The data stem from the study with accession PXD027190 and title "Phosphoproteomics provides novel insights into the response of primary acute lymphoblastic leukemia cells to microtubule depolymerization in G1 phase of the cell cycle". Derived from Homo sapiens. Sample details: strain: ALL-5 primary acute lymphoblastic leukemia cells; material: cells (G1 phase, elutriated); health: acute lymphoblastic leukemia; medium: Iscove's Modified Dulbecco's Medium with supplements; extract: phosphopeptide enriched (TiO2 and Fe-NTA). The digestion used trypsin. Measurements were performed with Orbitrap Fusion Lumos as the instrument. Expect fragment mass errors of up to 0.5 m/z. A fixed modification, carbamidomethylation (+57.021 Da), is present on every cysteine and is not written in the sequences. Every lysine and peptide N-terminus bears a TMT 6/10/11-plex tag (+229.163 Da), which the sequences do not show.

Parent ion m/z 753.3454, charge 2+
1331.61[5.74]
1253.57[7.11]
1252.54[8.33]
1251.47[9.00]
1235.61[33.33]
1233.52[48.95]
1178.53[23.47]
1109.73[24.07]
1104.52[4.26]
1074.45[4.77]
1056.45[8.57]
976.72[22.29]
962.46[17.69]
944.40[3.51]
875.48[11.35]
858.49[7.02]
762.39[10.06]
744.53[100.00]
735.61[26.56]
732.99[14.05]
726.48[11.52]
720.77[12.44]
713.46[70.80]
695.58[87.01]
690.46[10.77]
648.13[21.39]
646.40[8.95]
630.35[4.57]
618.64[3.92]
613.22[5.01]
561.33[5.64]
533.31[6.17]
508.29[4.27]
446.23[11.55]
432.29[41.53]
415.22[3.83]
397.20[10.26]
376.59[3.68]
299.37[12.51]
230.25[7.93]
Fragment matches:
- y4, 432.29
- y5, 561.33
- y7, 762.39
- y8, 875.48
- y9, 962.46
- y10, 1109.73
- b1, 397.20
- b7, 1074.45
- b10, 1331.61
- y4-NH3, 415.22
- y6-H2O, 630.35
- y9-H2O, 944.40
- b2-H3PO4, 446.23
- b3-H3PO4, 533.31
- b3-H2O, 613.22
- b4-H3PO4, 646.40
- b4-H2O, 726.48
- b7-H2O, 1056.45
- b9-H3PO4, 1104.52
- b10-H3PO4, 1233.52
- precursor-H2O²⁺, 744.53
Interpretation: S[+79.9663]FSLNSEGAER
ID confidence: almost certain
Molecular formula: C57[13C]4H98N16[15N]O25P
Intensity explained: 47%
Backbone bonds with an ion: 7 of 10
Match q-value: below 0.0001
From protein: Isoform 2 of Dipeptidyl peptidase 9 (DPP9, Q86TI2-2)
Location: 19-29